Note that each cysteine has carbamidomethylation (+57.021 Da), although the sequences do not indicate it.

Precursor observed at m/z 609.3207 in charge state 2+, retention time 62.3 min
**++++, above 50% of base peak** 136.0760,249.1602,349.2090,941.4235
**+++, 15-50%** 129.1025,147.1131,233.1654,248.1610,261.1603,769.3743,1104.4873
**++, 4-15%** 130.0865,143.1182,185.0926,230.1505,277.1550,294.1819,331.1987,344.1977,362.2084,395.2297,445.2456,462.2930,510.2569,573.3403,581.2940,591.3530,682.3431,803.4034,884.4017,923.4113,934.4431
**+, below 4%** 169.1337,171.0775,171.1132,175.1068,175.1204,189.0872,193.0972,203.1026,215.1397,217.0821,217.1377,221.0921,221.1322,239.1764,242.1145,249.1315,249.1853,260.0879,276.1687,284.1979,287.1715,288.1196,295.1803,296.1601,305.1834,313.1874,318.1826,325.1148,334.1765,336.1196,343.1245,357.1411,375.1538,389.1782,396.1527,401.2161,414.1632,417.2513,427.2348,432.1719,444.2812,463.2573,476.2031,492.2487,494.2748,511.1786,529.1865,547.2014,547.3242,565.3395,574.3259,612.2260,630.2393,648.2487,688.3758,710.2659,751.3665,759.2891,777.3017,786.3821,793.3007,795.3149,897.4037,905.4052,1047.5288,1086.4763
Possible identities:
1. GLLMN[Deamidated]GQQVTR (tentative)
Explained peaks:
- a2, 143.1182
- b2, 171.1132
- y1, 175.1204
- y2, 276.1687
- b3, 284.1979
- y6, 688.3758
- y7-NH3, 786.3821
- y7, 803.4034
- y8, 934.4431
- y9, 1047.5288

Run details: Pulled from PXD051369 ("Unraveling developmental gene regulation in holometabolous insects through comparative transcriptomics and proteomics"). The analysed material came from Bombyx mori. Sample details: material: whole animal; time: pupa, day 3 post-pupation; stage: pupa. Protease: trypsin. Spectra were recorded on Orbitrap Exploris 480 using HCD fragmentation.